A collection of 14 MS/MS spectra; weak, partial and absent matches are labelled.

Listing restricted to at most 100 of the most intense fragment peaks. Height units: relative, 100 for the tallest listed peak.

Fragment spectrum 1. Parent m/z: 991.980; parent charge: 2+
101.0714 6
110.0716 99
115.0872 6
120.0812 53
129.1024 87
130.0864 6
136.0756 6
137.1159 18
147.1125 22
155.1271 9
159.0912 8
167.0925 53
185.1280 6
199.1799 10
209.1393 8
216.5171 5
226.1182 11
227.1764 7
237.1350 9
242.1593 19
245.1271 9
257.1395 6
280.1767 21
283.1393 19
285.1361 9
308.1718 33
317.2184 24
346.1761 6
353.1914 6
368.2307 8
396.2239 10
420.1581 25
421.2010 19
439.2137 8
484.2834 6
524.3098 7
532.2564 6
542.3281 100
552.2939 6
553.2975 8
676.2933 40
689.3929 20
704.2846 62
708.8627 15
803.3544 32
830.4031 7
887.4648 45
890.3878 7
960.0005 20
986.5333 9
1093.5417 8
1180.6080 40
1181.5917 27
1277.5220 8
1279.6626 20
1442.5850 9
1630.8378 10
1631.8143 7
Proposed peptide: C[Pyro-carbamidomethyl]YLFHVSSMSVFPQGLK
Estimated probability: 0.70
Annotation:
mz,ion
101.0714,immonium Q
110.0716,immonium H
120.0812,immonium F
129.1024,y1-H2O
130.0864,y1-NH3
136.0756,immonium Y
147.1125,y1
209.1393,int HV-CO
226.1182,int PQ
237.1350,int HV
245.1271,int FP
257.1395,int FH-CO
283.1393,int PQG
285.1361,int FH
317.2184,y3
396.2239,int PQGL
420.1581,b3
542.3281,y5
676.2933,a5
689.3929,y6
704.2846,b5
708.8627,y13²⁺
803.3544,b6
890.3878,b7
1180.6080,y11
1279.6626,y12

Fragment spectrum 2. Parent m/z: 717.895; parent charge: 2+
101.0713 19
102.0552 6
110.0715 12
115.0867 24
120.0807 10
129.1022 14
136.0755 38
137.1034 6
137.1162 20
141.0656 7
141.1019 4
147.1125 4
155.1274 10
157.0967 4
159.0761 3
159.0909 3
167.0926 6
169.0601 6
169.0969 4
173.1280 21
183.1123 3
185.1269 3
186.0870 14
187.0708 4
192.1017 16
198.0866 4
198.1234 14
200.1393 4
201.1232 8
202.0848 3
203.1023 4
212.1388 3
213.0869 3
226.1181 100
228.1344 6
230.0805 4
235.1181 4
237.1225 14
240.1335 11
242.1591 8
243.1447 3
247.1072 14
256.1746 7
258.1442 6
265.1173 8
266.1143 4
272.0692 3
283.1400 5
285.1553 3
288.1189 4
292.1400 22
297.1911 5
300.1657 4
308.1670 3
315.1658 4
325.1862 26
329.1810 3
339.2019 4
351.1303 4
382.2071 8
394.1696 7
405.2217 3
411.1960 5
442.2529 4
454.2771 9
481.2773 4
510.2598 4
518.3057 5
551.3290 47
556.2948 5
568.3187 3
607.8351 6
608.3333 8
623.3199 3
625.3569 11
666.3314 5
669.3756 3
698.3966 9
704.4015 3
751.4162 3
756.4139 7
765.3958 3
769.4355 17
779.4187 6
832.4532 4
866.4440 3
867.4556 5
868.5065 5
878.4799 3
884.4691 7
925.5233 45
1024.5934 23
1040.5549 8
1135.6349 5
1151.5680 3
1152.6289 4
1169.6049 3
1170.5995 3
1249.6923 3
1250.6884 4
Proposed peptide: ANPQVGVAFPH[Carbamidomethyl]IK
Estimated probability: 0.75
Annotation:
mz,ion
101.0713,immonium Q
110.0715,immonium H
120.0807,immonium F
129.1022,y1-H2O
147.1125,y1
169.0601,b2-NH3
186.0870,b2
228.1344,int GVA
266.1143,b3-NH3
283.1400,b3
285.1553,int QVG
325.1862,int PQV
382.2071,int PQVG
394.1696,b4-NH3
405.2217,int PH[Carbamidomethyl]I
411.1960,b4
454.2771,y3
481.2773,int PQVGV
510.2598,b5
551.3290,y4
568.3187,y10-NH3²⁺
625.3569,y11²⁺
698.3966,y5
769.4355,y6
866.4440,b9-H2O
868.5065,y7
884.4691,b9
925.5233,y8
1024.5934,y9
1135.6349,y10-NH3
1249.6923,y11
1250.6884,y11 M+1

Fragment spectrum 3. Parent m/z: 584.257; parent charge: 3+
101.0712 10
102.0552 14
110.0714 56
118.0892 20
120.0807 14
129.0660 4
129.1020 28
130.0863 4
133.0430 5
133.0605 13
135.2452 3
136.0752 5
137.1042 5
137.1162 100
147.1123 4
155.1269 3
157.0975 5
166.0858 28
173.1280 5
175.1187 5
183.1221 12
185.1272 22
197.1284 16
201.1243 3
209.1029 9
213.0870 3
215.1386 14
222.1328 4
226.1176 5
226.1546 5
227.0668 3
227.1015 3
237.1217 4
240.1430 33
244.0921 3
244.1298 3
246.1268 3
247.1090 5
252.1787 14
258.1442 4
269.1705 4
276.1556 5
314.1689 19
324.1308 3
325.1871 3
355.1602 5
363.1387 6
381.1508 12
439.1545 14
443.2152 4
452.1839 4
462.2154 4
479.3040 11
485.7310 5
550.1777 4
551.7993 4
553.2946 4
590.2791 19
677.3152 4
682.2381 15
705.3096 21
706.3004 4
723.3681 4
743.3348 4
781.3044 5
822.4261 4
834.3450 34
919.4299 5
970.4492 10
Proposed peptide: DQHADDVK[Label:13C(6)15N(2)]EDFEER[Label:13C(6)15N(4)]
Estimated probability: 0.99
Calculated monoisotopic mass: 1749.7561 Da
Annotation:
mz,ion
101.0712,immonium Q
102.0552,immonium E
110.0714,immonium H
120.0807,immonium F
185.1272,y1
227.0668,b2-NH3
244.0921,b2
314.1689,y2
324.1308,int HAD
363.1387,b3-H2O
381.1508,b3
439.1545,int HADD
443.2152,y3
452.1839,b4
485.7310,y7²⁺
590.2791,y4
682.2381,b6
705.3096,y5
781.3044,b7
834.3450,y6
970.4492,y7

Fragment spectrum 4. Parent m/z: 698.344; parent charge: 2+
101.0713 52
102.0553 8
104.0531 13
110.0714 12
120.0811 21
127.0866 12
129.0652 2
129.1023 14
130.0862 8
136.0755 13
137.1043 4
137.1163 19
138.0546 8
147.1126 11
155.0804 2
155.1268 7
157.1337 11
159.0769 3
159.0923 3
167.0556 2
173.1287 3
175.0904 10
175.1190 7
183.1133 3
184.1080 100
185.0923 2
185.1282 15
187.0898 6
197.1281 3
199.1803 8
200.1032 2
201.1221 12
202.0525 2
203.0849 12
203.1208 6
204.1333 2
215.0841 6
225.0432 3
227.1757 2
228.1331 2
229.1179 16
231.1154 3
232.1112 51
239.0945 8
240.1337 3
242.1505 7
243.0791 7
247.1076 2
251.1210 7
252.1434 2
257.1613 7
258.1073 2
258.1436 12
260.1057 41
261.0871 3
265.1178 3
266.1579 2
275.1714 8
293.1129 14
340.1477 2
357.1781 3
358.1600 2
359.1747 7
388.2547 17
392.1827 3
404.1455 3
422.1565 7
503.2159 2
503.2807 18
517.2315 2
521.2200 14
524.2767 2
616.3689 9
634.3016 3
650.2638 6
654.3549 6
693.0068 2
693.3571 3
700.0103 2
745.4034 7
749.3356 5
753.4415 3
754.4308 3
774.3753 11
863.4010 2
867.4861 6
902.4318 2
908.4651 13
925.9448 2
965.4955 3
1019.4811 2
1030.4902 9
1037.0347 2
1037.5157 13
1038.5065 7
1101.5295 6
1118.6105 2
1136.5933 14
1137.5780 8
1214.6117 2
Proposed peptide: AM[Carbamidomethyl]VEYEIDLQK
Estimated probability: 0.55
Alternative assignments: [Carbamidomethyl]-AMVEYEIDLQK (0.30)
Annotation for the leading candidate:
mz,ion
101.0713,immonium Q
102.0553,immonium E
104.0531,immonium M
129.1023,y1-H2O
130.0862,y1-NH3
136.0755,immonium Y
147.1126,y1
232.1112,a2
257.1613,y2-H2O
258.1436,y2-NH3
260.1057,b2
275.1714,y2
340.1477,int EID-H2O
357.1781,int DLQ
358.1600,int EID
359.1747,b3
388.2547,y3
392.1827,int VEY
404.1455,int EYE-H2O
422.1565,int EYE
503.2807,y4
521.2200,int VEYE
616.3689,y5
745.4034,y6
908.4651,y7
1037.5157,y8
1136.5933,y9

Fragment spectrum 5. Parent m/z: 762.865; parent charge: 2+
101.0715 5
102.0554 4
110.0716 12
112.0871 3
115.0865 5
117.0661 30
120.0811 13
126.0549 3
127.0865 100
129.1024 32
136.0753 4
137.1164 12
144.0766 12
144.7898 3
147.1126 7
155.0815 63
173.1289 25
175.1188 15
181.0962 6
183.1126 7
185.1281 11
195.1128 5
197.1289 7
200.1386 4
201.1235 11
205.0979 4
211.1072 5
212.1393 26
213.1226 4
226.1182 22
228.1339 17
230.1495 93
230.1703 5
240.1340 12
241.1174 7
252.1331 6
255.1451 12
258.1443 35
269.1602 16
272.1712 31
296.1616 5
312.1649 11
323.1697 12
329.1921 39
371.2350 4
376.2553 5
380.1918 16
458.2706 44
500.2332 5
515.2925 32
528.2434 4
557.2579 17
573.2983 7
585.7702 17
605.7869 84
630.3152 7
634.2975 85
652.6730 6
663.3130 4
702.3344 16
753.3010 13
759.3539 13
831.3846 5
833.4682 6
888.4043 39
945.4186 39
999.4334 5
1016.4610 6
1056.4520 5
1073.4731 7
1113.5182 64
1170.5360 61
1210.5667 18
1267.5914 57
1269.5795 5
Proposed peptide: unidentified

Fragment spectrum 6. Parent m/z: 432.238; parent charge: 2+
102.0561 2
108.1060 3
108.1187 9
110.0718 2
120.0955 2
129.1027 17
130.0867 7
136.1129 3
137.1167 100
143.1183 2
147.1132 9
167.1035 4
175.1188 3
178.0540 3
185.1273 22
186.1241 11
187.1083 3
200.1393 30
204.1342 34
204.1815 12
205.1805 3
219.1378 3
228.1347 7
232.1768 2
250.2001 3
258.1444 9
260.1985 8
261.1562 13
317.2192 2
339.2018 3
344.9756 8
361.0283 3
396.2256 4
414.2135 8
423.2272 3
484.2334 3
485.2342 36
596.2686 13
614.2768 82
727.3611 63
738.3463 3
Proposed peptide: K[Label:13C(6)15N(2)]LEGGGER[Label:13C(6)15N(4)]
Estimated probability: 0.99
Calculated monoisotopic mass: 862.4627 Da
Annotation:
mz,ion
102.0561,immonium E
185.1273,y1
250.2001,b2
485.2342,y5
596.2686,y6-H2O
614.2768,y6
727.3611,y7

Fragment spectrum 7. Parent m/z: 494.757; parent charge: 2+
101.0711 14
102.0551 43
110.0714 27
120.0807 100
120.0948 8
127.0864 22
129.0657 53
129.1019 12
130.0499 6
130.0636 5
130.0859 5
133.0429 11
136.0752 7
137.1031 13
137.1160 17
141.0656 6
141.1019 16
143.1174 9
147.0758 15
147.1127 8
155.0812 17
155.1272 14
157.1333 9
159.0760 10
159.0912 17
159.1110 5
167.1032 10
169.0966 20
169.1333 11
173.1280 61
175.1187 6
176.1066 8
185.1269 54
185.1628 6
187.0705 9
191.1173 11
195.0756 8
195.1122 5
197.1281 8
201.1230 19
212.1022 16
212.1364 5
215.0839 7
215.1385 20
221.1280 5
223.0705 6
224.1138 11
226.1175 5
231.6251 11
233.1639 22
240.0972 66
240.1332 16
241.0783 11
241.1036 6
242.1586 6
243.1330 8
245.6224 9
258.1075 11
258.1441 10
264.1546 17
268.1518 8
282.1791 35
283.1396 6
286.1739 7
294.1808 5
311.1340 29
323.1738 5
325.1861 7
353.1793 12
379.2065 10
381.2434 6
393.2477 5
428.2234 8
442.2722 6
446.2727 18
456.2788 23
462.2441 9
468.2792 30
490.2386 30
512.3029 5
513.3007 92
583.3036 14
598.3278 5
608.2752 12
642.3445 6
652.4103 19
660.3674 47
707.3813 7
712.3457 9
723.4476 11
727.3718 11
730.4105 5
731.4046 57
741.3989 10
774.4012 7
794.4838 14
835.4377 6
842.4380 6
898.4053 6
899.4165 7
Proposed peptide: EQAFGGLTR[Label:13C(6)15N(4)]
Estimated probability: 0.99
Calculated monoisotopic mass: 987.5013 Da
Annotation:
mz,ion
101.0711,immonium Q
102.0551,a1
120.0807,immonium F
185.1269,y1
240.0972,b2-H2O
241.0783,b2-NH3
258.1075,b2
286.1739,y2
311.1340,b3-H2O
381.2434,y3-H2O
456.2788,y4
513.3007,y5
660.3674,y6
731.4046,y7
842.4380,y8-NH3

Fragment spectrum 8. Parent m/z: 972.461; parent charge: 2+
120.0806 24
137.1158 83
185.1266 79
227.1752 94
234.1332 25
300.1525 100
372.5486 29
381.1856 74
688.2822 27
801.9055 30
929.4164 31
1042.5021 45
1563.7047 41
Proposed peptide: DK[Label:13C(6)15N(2)]EFGSMVLELNASDDR[Label:13C(6)15N(4)]
Estimated probability: 0.90
Calculated monoisotopic mass: 1942.9061 Da
Annotation:
mz,ion
120.0806,immonium F
185.1266,y1
234.1332,b2-H2O
300.1525,y2
381.1856,b3
929.4164,y8
1042.5021,y9

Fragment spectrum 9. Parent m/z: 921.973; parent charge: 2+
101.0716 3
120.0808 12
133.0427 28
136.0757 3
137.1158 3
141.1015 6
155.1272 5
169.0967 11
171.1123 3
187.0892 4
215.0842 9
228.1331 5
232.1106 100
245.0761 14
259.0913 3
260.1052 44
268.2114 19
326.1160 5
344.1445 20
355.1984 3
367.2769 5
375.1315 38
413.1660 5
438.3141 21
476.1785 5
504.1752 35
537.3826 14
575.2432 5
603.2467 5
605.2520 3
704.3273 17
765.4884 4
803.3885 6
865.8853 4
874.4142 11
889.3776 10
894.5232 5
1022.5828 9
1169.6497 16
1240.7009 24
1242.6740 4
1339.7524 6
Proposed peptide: C[Carbamidomethyl]VDEVAFQEEVVAVLK[Label:13C(6)15N(2)]
Estimated probability: 0.99
Calculated monoisotopic mass: 1841.9325 Da
Annotation:
mz,ion
101.0716,immonium Q
120.0808,immonium F
133.0427,a1
137.1158,y1-H2O
155.1272,y1
171.1123,int VA
232.1106,a2
245.0761,int DE
259.0913,int EE
260.1052,b2
268.2114,y2
344.1445,int VDE
367.2769,y3
375.1315,b3
438.3141,y4
476.1785,a4
504.1752,b4
537.3826,y5
575.2432,a5
603.2467,b5
765.4884,y7
894.5232,y8
1022.5828,y9
1169.6497,y10
1240.7009,y11
1339.7524,y12

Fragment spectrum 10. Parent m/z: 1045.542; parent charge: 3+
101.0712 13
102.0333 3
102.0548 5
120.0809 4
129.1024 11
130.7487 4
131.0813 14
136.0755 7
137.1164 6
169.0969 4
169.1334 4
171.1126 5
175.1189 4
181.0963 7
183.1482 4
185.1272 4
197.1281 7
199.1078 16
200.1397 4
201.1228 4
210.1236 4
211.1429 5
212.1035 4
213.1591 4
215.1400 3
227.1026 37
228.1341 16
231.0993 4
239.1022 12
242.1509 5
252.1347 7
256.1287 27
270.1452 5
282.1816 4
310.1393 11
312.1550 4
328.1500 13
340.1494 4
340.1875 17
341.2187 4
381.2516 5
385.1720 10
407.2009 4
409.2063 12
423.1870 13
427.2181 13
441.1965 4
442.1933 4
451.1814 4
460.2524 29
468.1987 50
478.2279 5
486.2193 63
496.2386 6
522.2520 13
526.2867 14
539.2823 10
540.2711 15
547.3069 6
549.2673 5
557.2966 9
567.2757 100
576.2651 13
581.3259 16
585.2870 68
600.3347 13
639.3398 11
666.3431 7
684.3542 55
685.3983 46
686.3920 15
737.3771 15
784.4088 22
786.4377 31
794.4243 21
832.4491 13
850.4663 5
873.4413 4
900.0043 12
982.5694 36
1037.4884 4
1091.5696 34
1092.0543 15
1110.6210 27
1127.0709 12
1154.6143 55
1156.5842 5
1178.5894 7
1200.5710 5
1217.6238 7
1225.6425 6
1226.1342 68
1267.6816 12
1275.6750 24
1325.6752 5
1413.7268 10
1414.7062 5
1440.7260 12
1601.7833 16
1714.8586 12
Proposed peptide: [Carbamidomethyl]-TPETVVPTAPELQISTSTDQPVTPKPTSR
Estimated probability: 0.40
Alternative assignments: TPE[Carbamidomethyl]TVVPTAPELQISTSTDQPVTPKPTSR (0.25)
Annotation for the leading candidate:
mz,ion
101.0712,immonium Q
102.0548,immonium E
131.0813,a1
169.0969,int AP
169.1334,int VP-CO
171.1126,int PT-CO
175.1189,y1
181.0963,int PT-H2O
197.1281,int VP
199.1078,int PT
201.1228,int TV
227.1026,int PE
228.1341,a2
231.0993,int ET
242.1509,int LQ
252.1347,int PTA-H2O
256.1287,b2
270.1452,int PTA
310.1393,int PET-H2O
328.1500,int PET
340.1875,int PEL
385.1720,b3
427.2181,int PETV
442.1933,int TDQP
460.2524,y4
486.2193,b4
496.2386,int PTAPE
526.2867,int PETVV
547.3069,y10-NH3²⁺
567.2757,b5-H2O
581.3259,int PELQI
585.2870,b5
666.3431,b6-H2O
684.3542,b6
685.3983,y6
786.4377,y7
982.5694,y9
1091.5696,y20²⁺
1110.6210,y10
1127.0709,y21²⁺
1217.6238,y23-NH3²⁺
1225.6425,y11
1226.1342,y23²⁺
1275.6750,y24²⁺
1413.7268,y13

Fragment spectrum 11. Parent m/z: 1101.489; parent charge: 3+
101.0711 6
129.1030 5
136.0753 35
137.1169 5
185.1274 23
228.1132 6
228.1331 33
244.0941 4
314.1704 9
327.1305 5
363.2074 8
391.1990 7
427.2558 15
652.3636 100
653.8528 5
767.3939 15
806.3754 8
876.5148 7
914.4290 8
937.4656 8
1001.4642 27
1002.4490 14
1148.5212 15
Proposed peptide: AGVYPEK[Label:13C(6)15N(2)]DQAENEDGAQENTFSM[Oxidation]DPQLER[Label:13C(6)15N(4)]
Estimated probability: 0.90
Calculated monoisotopic mass: 3301.4436 Da
Annotation:
mz,ion
101.0711,a2
136.0753,immonium Y
185.1274,y1
228.1331,b3
244.0941,int DQ
314.1704,y2
391.1990,b4
427.2558,y3
652.3636,y5
767.3939,y6
914.4290,y7
937.4656,y8-CH4SO
1001.4642,y8
1148.5212,y9

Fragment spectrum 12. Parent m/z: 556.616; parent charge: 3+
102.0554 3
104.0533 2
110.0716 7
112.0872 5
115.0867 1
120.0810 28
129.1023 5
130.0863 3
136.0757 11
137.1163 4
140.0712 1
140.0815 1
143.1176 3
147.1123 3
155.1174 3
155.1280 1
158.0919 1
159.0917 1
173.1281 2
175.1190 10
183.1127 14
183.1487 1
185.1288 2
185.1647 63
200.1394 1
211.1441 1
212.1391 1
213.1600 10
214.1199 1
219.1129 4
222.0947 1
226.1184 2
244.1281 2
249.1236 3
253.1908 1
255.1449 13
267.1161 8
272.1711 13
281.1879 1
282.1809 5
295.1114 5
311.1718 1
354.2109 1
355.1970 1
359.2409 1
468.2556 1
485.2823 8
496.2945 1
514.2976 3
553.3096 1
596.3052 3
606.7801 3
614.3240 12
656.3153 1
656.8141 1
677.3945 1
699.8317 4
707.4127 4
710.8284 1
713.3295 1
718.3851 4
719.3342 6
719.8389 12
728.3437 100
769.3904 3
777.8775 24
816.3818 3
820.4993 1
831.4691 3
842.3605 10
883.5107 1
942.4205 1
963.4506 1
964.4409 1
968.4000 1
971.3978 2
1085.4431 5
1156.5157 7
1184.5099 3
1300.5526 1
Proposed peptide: no confident match

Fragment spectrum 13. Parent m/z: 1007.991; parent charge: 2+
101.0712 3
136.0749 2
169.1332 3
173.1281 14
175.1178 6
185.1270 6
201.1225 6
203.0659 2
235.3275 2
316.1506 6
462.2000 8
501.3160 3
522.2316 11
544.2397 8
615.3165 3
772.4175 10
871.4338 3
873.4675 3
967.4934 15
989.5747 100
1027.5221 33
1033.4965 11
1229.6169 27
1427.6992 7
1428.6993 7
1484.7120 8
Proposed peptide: TVDSQGPTPVC[Carbamidomethyl]TPTFLER[Label:13C(6)15N(4)]
Estimated probability: 0.90
Calculated monoisotopic mass: 2013.9705 Da
Annotation:
mz,ion
101.0712,immonium Q
173.1281,a2
185.1270,y1
201.1225,b2
316.1506,b3
615.3165,y10²⁺
772.4175,y6
873.4675,y7
1033.4965,y8
1229.6169,y10
1427.6992,y12
1428.6993,y12 M+1

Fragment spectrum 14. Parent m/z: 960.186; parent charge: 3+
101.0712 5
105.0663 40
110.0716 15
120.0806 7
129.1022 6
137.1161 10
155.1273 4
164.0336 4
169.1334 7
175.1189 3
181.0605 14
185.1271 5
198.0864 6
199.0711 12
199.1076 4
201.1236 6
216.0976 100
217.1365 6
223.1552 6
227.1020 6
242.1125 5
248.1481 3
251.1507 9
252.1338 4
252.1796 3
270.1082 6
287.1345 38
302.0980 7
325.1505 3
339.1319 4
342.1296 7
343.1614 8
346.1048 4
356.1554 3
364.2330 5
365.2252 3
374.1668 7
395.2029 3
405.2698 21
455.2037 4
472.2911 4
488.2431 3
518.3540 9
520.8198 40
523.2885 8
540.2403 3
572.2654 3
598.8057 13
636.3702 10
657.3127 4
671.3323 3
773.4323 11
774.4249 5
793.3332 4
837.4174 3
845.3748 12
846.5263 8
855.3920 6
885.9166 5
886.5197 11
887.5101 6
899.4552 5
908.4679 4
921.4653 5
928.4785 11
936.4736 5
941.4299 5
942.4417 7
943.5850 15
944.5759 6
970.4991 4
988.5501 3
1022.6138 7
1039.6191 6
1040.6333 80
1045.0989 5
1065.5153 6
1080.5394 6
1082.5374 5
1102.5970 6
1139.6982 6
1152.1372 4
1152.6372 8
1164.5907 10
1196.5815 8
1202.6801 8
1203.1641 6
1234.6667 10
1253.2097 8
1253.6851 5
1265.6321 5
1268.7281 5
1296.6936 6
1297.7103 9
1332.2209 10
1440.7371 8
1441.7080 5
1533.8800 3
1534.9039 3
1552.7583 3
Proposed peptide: SQASTTVDINTQVEK[Label:13C(6)15N(2)]EVPPGSAIIHIK[Label:13C(6)15N(2)]
Estimated probability: 0.99
Calculated monoisotopic mass: 2877.5418 Da
Annotation:
mz,ion
101.0712,immonium Q
110.0716,immonium H
137.1161,y1-H2O
155.1273,y1
185.1271,int AI
198.0864,b2-H2O
199.0711,b2-NH3
201.1236,int TV
216.0976,b2
223.1552,int IH-CO
242.1125,int PGS
251.1507,int IH
252.1338,int PPG
270.1082,b3-NH3
287.1345,b3
343.1614,int DIN
356.1554,b4-H2O
364.2330,int IIH
365.2252,int VEK[Label:13C(6)15N(2)]
374.1668,b4
395.2029,int EK[Label:13C(6)15N(2)]E
405.2698,y3
472.2911,y9²⁺
518.3540,y4
520.8198,y10²⁺
523.2885,int PPGSAI
657.3127,b7-H2O
846.5263,y8
943.5850,y9
988.5501,y18²⁺
1022.6138,y10-H2O
1040.6333,y10
1045.0989,y19²⁺
1080.5394,b21-NH3²⁺
1102.5970,y20²⁺
1139.6982,y11
1152.1372,y21²⁺
1152.6372,y21²⁺ M+1
1202.6801,y22²⁺
1253.2097,y23²⁺
1268.7281,y12
1296.6936,y24²⁺
1332.2209,y25²⁺
1533.8800,y14

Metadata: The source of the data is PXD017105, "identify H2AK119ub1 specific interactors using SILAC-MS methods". The sample comes from Homo sapiens. Digested with trypsin. The instrument was Q Exactive, and the fragmentation method was HCD.